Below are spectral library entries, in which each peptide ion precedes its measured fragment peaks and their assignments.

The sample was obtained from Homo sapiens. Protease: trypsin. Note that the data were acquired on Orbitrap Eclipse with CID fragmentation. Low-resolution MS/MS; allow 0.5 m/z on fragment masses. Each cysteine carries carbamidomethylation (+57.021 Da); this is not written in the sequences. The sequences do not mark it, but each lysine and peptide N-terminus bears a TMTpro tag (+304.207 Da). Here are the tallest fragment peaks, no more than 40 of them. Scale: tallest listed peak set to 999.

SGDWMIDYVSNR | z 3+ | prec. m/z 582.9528
686.54;999 [b9^2],
497.89;972 [b6^2],
636.98;598 [b8^2],
753.34;554 [y6],
376.17;494 [y3],
730.03;479 [b10^2],
441.35;436 [b5^2],
881.37;419 [b5],
475.23;377 [y4],
638.24;321 [y5],
555.42;314 [b7^2],
750.36;250 [b4],
433.89;221 [y7^2],
754.31;211 [y6 13C],
882.38;176 [b5 13C],
866.42;155 [y7],
498.92;142,
289.18;138 [y2],
1109.49;131 [b7],
687.43;120,
639.31;98 [y5 13C],
730.91;95,
476.20;92 [y4 13C],
377.17;90,
867.40;88 [y7 13C],
751.40;84 [b4 13C],
566.25;76,
403.37;71,
1110.48;70 [b7 13C],
736.32;70 [y6-NH3],
565.25;60,
451.33;56,
570.19;54,
442.27;53,
677.58;49,
883.39;49,
424.89;47 [y7-H2O^2],
470.19;46,
564.31;43 [b3],
752.58;41
Estimated confidence: confident, 99%

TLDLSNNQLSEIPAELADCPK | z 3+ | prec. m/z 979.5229
652.61;999,
1304.71;895 [y9],
1632.92;671 [b12],
548.38;665 [y2],
817.10;524 [b12^2],
1633.88;503,
751.58;471 [b11-H2O^2],
1305.70;445 [y9 13C],
1195.37;416 [b19^2],
728.88;334,
823.43;292 [y4],
1057.82;280 [b17^2],
653.45;279,
708.43;224 [y3],
894.48;219 [y5],
595.95;175 [b8^2],
1303.73;174 [b9],
757.33;165,
1022.28;163 [b16^2],
1196.26;159,
709.48;142,
549.36;130 [y2 13C],
747.52;126 [b4],
1634.93;122,
597.22;121,
922.41;110,
1519.77;110 [b11],
760.58;109 [b11^2],
802.46;106,
1306.71;100,
1007.59;97 [y6],
808.21;96,
686.96;91 [b10-H2O^2],
643.76;85,
824.42;81 [y4 13C],
1286.71;77,
742.73;76,
895.50;73 [y5 13C],
1190.68;72 [b8],
818.04;70
Estimated confidence: confident, 99%